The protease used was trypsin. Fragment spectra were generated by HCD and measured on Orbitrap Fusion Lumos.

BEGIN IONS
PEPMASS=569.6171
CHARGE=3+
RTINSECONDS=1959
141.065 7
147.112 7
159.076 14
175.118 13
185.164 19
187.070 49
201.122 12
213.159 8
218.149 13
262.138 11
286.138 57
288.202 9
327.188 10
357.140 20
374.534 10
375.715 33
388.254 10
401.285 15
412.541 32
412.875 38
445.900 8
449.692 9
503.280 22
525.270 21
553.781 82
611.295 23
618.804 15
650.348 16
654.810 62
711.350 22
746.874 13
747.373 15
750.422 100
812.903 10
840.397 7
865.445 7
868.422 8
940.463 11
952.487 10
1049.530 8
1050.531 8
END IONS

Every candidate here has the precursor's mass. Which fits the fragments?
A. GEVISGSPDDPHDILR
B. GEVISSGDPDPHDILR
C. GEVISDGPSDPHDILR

Which one? C, GEVISDGPSDPHDILR.

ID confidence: 99%
Peak identities:
750.422	y6
553.781	y10^2
654.810	y12^2
286.138	b3
187.070	b2
375.715	y6^2
611.295	y11^2
711.350	y13^2
525.270	y9^2
357.140	SDGP internal
185.164	VI-CO internal
401.285	y3
159.076	a2
175.118	y1
201.122	IS internal
327.188	y5^2
952.487	y8
288.202	y2
1050.531	y9+i
213.159	VI internal
1049.530	y9
865.445	y7
Looks chimeric with: SRASLEKNPHDVASMFDAVAK, charge 4, m/z 569.04; its peaks: y1 147.112, y2 218.149, y4 388.254, y5 503.280, y6 650.348, y8 868.422